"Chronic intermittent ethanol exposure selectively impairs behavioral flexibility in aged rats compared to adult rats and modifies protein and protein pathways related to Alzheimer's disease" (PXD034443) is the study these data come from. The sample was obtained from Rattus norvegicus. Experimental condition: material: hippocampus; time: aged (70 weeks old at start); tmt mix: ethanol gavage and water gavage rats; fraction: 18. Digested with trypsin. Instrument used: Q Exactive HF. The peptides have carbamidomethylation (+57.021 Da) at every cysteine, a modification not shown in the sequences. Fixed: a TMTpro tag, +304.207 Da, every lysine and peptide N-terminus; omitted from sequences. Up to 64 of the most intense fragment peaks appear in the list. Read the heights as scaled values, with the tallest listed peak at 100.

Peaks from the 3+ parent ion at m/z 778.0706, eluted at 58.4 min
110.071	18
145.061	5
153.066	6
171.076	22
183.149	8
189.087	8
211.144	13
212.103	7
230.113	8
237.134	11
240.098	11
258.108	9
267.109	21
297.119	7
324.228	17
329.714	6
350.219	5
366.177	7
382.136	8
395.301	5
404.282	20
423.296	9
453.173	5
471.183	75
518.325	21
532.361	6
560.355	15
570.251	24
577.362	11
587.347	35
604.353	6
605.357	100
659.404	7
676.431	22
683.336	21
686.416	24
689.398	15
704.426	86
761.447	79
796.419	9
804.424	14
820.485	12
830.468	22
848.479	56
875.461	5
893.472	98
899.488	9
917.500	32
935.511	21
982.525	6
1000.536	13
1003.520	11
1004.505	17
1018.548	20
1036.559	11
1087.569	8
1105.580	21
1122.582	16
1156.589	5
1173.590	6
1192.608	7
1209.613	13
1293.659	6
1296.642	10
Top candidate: VNSVGSSTSSTQPLLVHEDA
How sure: 99%
Chemical formula: C92[13C]7H163N25[15N]2O37 | Monoisotopic mass: 2331.1879 Da | Error: +0.9 ppm | Share of listed intensity explained: 90% | From protein: Mast/stem cell growth factor receptor (Kit, Q63116) | Location: 959-978 | Organism: Rattus norvegicus | Measured neutral mass: 2331.190 Da | Residues whose order the peaks leave open: T11-Q12, H17-A20
Fragment matches:
immonium H 110.07
int. GS 145.06
int. ST-H2O 171.08
int. PL-CO 183.15
int. ST 189.09
int. PL 211.14
int. TQ-H2O 212.10
int. TQ 230.11
int. VH 237.13
int. HE 267.11
int. PLL 324.23
int. LVH 350.22
int. VHE 366.18
int. HED 382.14
b1 404.28
int. PLLV 423.30
y4-H2O 453.17
y4 471.18
b2 518.33
int. PLLVH 560.36
y5 570.25
a3 577.36
b3-H2O 587.35
b3 605.36
a4 676.43
y6 683.34
b4-H2O 686.42
int. PLLVHE 689.40
b4 704.43
b5 761.45
y7 796.42
a6 820.49
b6-H2O 830.47
b6 848.48
y8-H2O 875.46
y8 893.47
b7-H2O 917.50
b7 935.51
y9-H2O 1003.52
y9-NH3 1004.51
b8-H2O 1018.55
b8 1036.56
b9-H2O 1105.58
y10 1122.58
b10-H2O 1192.61
y11 1209.61
b11-H2O 1293.66
y12 1296.64